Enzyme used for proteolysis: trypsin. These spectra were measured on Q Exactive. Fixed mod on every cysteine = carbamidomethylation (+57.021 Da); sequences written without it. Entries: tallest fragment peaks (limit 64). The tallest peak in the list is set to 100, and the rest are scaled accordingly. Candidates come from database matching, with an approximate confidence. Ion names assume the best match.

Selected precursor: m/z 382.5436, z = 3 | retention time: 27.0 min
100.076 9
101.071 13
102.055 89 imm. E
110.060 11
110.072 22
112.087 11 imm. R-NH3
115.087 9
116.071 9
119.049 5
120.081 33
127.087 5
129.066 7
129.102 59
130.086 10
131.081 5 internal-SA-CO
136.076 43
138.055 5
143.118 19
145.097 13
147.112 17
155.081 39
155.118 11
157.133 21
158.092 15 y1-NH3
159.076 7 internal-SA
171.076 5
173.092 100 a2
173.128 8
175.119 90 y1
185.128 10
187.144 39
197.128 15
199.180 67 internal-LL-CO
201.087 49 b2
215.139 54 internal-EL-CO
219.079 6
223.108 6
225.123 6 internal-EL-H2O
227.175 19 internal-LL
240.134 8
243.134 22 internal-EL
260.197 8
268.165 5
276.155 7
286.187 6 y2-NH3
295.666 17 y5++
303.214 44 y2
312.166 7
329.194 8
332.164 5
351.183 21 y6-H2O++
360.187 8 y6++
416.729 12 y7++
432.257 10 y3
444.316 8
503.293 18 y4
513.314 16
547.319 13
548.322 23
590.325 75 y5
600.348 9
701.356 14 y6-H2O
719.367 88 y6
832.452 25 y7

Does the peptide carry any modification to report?
Negative.

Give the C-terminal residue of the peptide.
Arginine [R].

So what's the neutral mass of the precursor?
With 1.00728 as the proton mass, (m/z − 1.00728) × 3 = 1144.609 Da.

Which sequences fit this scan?
- AELLESAEKR, secure

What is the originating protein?
DNA-directed RNA polymerase subunit beta' (rpoC2, Q31N15), residues 70 to 79; number of other genes with the same peptide: 1.

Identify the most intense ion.
The signal at m/z 173.092 is annotated a2: the first 2 residues (AE), charge 1+, minus CO.